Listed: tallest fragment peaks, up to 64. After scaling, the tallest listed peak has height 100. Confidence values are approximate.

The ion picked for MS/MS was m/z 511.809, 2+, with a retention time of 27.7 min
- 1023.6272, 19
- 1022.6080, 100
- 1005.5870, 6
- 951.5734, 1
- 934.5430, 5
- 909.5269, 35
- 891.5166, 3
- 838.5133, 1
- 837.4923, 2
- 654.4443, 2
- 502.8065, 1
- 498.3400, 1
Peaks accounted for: 498.3400 = y(4); 654.4443 = y(5); 951.5734 = y(8); 891.5166 = b(8); 837.4923 = y(7)-NH3; 934.5430 = y(8)-NH3; 502.8065 = precursor-H2O 2+; 1022.6080 = precursor
Proposed sequence: APAERPLRL (very likely, 90%)
Modified residues: none | Elemental formula: C45H79N15O12 | Bonds covered: 4 of 8 | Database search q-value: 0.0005 | From protein: Capping protein, Arp2/3 and myosin-I linker protein 2 (CARMIL2, Q6F5E8) | Taxon: Homo sapiens | Order not shown by the fragments: P2-E4, P6-R8

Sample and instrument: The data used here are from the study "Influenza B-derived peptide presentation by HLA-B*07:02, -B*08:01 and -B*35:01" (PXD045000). Sampled organism(s): Homo sapiens. Sample conditions: strain: C1R.B*07:02; material: B-lymphoblastoid cells; genotype: transfected with HLA-B*07:02; treatment: uninfected; extract: HLA class I peptides immunopurified with W6/32 antibody; fraction: pool 5. These are peptides measured without any protease digest. MS used: Q Exactive.